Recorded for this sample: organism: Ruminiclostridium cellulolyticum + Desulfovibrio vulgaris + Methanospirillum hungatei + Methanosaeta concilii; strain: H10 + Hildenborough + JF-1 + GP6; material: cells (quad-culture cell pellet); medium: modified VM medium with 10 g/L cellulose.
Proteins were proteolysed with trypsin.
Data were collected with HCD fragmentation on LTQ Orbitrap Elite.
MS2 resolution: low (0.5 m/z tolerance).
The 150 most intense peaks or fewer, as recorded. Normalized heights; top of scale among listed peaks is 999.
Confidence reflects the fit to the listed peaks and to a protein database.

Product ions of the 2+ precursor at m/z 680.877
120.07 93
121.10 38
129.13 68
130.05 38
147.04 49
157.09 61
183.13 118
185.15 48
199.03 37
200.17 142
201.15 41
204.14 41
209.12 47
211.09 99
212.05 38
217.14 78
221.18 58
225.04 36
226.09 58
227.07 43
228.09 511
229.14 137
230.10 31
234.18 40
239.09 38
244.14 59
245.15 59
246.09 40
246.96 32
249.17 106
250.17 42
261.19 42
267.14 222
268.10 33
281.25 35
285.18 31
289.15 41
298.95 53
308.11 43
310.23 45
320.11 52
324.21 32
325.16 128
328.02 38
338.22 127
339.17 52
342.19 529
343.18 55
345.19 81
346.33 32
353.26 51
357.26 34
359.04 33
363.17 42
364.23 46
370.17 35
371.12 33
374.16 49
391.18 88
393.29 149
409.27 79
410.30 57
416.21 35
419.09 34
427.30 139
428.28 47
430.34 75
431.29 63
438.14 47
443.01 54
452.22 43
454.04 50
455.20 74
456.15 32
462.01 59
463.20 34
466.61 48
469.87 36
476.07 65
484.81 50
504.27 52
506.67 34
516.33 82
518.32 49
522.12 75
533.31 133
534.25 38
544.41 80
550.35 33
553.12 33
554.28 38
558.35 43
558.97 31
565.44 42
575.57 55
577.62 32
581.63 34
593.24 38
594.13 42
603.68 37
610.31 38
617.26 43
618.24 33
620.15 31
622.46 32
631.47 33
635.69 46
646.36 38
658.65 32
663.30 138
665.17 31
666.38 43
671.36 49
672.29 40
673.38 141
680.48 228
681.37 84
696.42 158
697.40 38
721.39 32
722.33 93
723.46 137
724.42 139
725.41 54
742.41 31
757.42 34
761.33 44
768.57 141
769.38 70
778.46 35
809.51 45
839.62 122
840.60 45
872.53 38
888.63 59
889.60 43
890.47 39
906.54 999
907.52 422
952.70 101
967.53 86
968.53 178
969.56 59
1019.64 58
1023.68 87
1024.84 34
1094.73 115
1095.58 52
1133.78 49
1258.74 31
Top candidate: LNNIPLYGLESK
Estimated confidence: 99%
Formula: C62H101N15O19 | Theoretical neutral mass: 1359.7398 Da | Explained intensity: 35% | Bonds covered: 9 of 11 | Source protein: Radical SAM domain protein (Ccel_1317, B8I173) | Protein positions: 86-97 | Taxon: Ruminiclostridium cellulolyticum
Fragment annotation: 129.13 (y(1)-H2O), 147.04 (y(1)), 200.17 (a(2)), 211.09 (b(2)-NH3), 217.14 (y(2)-NH3), 228.09 (b(2)), 234.18 (y(2)), 324.21 (b(3)-H2O), 325.16 (b(3)-NH3), 342.19 (b(3)), 345.19 (y(3)-H2O), 363.17 (y(3)), 427.30 (a(4)), 455.20 (b(4)), 516.33 (y(5)-NH3), 533.31 (y(5)), 696.42 (y(6)), 697.40 (y(6) isotope), 809.51 (y(7)), 906.54 (y(8)), 907.52 (y(8) isotope), 1019.64 (y(9))